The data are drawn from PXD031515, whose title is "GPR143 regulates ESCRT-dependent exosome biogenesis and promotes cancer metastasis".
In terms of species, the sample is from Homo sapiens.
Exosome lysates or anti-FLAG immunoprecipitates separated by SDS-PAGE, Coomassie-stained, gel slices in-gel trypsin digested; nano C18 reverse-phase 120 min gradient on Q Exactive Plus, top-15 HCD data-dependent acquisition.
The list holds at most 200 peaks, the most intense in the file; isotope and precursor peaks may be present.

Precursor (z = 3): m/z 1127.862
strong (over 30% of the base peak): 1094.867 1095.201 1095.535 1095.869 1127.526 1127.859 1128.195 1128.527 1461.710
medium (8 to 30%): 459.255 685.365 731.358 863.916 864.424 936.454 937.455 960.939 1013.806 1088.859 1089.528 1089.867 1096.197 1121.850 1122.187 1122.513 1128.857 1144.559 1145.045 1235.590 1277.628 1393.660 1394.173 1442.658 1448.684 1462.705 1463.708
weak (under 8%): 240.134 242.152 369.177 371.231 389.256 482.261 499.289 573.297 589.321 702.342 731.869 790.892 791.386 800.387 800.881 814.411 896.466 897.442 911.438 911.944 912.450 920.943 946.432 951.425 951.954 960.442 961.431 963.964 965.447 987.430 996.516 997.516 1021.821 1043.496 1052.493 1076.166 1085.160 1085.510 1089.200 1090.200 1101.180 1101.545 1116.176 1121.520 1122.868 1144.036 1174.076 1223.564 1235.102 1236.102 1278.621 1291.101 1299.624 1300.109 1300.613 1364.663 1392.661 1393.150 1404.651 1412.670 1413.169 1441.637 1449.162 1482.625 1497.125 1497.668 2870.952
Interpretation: no peptide assigned